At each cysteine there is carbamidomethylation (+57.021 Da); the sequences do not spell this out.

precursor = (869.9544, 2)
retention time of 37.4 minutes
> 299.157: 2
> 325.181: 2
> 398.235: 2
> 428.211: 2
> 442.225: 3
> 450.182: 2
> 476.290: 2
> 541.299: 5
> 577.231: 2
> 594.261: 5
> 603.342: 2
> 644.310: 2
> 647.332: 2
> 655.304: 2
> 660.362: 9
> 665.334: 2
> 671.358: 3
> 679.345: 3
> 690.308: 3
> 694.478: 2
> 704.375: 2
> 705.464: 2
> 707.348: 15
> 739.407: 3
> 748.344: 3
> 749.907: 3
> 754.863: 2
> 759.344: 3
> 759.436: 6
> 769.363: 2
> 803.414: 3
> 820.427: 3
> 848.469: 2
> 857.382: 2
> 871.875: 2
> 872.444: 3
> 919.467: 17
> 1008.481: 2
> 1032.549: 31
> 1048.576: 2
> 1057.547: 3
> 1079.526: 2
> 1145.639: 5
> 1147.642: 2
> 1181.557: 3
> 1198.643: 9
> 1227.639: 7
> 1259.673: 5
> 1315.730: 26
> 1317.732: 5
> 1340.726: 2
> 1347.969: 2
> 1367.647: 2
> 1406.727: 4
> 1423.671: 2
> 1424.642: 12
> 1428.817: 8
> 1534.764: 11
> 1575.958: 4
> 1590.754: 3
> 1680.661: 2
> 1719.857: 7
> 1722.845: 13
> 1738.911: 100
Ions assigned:
m/z 577.23: b5-NH3
m/z 594.26: b5
m/z 603.34: y6
m/z 660.36: y7
m/z 690.31: b6-NH3
m/z 707.35: b6
m/z 759.44: y8
m/z 803.41: b7-NH3
m/z 820.43: b7
m/z 919.47: y9
m/z 1032.55: y10
m/z 1079.53: b9
m/z 1145.64: y11
m/z 1259.67: y12
m/z 1406.73: y13
Proposed sequence: GFQFNIICVGQTGLGK (0.90)
Monoisotopic mass: 1737.8872 Da
Mass error: +4.0 ppm
Intensity explained: 27%
Bond coverage: 8 of 15
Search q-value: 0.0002
Protein's organism: Periconia digitata
Order not shown by the fragments: G1-Q3, Q11-K16

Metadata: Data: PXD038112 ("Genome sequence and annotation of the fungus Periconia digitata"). The sample under study is from Periconia digitata. Sample conditions: strain: Y3 (CNCM I-4278); material: mycelium. Enzymatic digestion was performed using trypsin. Mass spectrometer used: timsTOF Pro.